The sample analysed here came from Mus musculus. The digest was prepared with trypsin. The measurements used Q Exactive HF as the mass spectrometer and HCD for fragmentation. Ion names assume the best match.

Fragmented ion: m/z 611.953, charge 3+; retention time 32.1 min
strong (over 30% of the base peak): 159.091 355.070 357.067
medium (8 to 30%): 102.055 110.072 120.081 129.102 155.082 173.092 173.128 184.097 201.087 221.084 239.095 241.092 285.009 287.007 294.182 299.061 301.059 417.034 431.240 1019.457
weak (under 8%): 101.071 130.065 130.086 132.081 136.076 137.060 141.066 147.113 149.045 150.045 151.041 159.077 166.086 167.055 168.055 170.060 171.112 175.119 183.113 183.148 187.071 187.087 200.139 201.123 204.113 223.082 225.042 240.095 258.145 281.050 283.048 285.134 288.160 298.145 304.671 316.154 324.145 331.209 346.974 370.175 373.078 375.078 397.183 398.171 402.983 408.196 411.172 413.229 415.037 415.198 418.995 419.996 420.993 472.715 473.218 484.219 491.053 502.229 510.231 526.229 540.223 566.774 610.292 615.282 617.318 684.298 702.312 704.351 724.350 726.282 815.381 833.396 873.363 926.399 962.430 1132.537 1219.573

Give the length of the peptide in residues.
Residue count: 14.

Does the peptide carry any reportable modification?
Yes - succinylation on K4.

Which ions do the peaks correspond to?
* 102.055 = Imm-E
* 110.072 = Imm-H
* 120.081 = Imm-F
* 129.102 = y1-H2O
* 130.086 = y1-NH3
* 147.113 = y1
* 159.091 = Imm-W
* 173.092 = a2
* 201.087 = b2
* 258.145 = internal SLG
* 294.182 = y2
* 408.196 = b6^2
* 413.229 = y3-H2O
* 431.240 = y3
* 472.715 = y7-H2O^2
* 473.218 = y7-H2O^2 M+1
* 484.219 = internal WK[+100.0160]S-H2O
* 502.229 = internal WK[+100.0160]S
* 510.231 = y8^2
* 540.223 = internal ESWH
* 566.774 = y9^2
* 610.292 = y10^2
* 615.282 = b4
* 617.318 = y4
* 684.298 = b5-H2O
* 702.312 = b5
* 704.351 = y5
* 724.350 = y11^2
* 815.381 = b6
* 833.396 = y6
* 962.430 = y7
* 1019.457 = y8
* 1132.537 = y9
* 1219.573 = y10

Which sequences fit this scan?
1. AEWK[+100.0160]SLGEESWHFK [99%]

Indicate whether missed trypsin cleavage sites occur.
No missed sites.

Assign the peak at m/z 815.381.
Peak at m/z 815.381, assigned b6: the first 6 residues (AEWKSL), charge 1+.

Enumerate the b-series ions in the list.
b2, b4, b5 and b6.

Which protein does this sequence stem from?
Neural cell adhesion molecule 1 (Ncam1, P13595), residues 536 to 549.